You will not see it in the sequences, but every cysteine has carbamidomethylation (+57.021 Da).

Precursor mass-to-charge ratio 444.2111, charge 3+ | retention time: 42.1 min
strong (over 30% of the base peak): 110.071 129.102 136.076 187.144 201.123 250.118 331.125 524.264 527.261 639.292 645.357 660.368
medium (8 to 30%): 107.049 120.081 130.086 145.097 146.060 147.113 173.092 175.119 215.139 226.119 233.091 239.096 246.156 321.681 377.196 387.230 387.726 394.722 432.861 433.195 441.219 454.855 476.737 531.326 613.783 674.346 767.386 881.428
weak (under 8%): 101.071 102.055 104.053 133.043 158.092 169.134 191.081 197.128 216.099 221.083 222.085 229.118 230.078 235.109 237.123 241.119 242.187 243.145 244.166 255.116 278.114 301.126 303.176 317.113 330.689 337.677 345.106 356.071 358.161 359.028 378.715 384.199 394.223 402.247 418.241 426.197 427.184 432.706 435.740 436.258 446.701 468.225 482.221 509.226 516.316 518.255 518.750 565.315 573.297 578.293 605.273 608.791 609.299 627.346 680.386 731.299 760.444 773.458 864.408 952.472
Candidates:
- NYTANKDFMAR [0.99]
Modifications: none; Intensity explained: 34%; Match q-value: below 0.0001; Neutral mass: 1329.611 Da; Order not shown by the fragments: none
Fragment ions: 104.05: immonium M, 120.08: immonium F, 136.08: immonium Y, 158.09: y1-NH3+, 175.12: y1+, 246.16: y2+, 250.12: a2+, 278.11: b2+, 377.20: y3+, 384.20: y6++, 432.71: y7-NH3++, 441.22: y7++, 468.23: y8-NH3++, 476.74: y8++, 518.26: y9-H2O++, 518.75: y9-NH3++, 524.26: y4+, 527.26: y9++, 608.79: y10++, 639.29: y5+, 767.39: y6+, 864.41: y7-NH3+, 881.43: y7+, 952.47: y8+

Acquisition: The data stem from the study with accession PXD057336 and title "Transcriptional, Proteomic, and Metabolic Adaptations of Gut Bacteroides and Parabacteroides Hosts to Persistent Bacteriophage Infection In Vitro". Proteins were cut into peptides with trypsin. Measured on Orbitrap Exploris 480 (HCD).